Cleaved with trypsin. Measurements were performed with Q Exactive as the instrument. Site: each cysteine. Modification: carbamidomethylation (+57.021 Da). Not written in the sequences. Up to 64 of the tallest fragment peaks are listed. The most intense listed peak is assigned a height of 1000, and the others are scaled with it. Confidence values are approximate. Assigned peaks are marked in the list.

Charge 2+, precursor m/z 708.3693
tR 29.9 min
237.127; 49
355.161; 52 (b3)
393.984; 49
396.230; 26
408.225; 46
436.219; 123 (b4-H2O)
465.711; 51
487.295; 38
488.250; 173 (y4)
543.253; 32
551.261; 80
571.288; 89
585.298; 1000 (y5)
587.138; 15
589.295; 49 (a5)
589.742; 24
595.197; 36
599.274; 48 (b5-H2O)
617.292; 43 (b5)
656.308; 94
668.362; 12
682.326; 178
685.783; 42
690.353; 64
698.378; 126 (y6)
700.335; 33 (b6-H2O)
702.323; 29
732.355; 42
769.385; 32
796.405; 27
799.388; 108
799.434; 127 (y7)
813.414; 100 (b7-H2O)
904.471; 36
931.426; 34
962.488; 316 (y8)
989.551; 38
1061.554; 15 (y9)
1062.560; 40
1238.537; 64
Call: EPQVYTLPPSRE [almost certain, 99%]
Formula: C63H98N16O21; Matched intensity: 62%; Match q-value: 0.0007; Precursor neutral mass: 1414.724 Da; Specificity: one end was not made by the enzyme; Order not shown by the fragments: E1-Q3, P9-E12